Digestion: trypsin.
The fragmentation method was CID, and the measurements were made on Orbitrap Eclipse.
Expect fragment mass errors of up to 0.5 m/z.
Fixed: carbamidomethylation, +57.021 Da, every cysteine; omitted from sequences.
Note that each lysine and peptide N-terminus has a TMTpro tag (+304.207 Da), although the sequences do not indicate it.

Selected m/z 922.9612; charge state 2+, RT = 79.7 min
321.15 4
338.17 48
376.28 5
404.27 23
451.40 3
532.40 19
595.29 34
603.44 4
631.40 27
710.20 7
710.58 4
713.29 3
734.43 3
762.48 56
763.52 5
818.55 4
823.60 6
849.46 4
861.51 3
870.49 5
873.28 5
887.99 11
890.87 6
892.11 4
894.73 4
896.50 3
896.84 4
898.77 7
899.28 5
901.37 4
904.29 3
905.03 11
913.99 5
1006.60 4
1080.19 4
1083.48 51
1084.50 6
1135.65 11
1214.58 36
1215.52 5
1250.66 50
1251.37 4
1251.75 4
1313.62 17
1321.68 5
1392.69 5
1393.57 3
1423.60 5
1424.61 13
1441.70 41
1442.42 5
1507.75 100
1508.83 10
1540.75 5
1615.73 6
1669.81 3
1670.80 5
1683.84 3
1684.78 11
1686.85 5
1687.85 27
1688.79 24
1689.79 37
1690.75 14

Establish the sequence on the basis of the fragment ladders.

Precursor at m/z 922.9612 and 2+, hence neutral mass 1843.908 Da.

y fragments, read from the C-terminus, starting with one water and one proton (19.018):
y2 338.17: +319.15 = a gap, perhaps R + Y
y(n) 595.29: +257.12 = a gap, perhaps A + W, or C(+57.02) + P, or E + Q, or R + T
y(n) 710.20: +114.91 = D
y(n) 1083.48: +373.28 = a stretch of undetermined residues
y(n) 1214.58: +131.10 = M
y(n) 1313.62: +99.04 = V
y(n) 1441.70: +128.08 = Q
Remaining mass between the last y ion and MH+: 403.22 = V with the terminal +304.21

b ladder as read from the N-terminus, with a proton (1.007) as the base:
b1 404.27: +403.26 = V with the terminal +304.21
b2 532.40: +128.13 = Q
b3 631.40: +99.00 = V
b4 762.48: +131.08 = M
b6 1006.60: +244.12 = a gap, perhaps D + E, or F + P, or L/I + M, or M(+15.99) + P
b7 1135.65: +129.05 = E
b8 1250.66: +115.01 = D
b9 1321.68: +71.02 = A
b10 1392.69: +71.01 = A
b11 1507.75: +115.06 = D
b12 1670.80: +163.05 = Y
Subtract the last b ion from the whole peptide (MH+, less water): 156.10 = R

Together the steps give VQVM(244.12 Da)EDAADYR, with each open stretch written as its mass.

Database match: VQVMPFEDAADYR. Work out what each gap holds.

PF weighs 244.121, for the gap of 244.12.
The whole peptide comes to 1843.910 Da, against 1843.908 measured.

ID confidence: confident, 99%
Fragment ions:
mz,ion
321.15,y2-NH3
338.17,y2
376.28,a1
404.27,b1
532.40,b2
595.29,y5
603.44,a3
631.40,b3
710.20,y6
734.43,a4
762.48,b4
763.52,b4 M+1
913.99,precursor-H2O++
1006.60,b6
1083.48,y9
1084.50,y9 M+1
1135.65,b7
1214.58,y10
1215.52,y10 M+1
1250.66,b8
1313.62,y11
1321.68,b9
1392.69,b10
1393.57,b10 M+1
1423.60,y12-H2O
1424.61,y12-NH3
1441.70,y12
1507.75,b11
1508.83,b11 M+1
1670.80,b12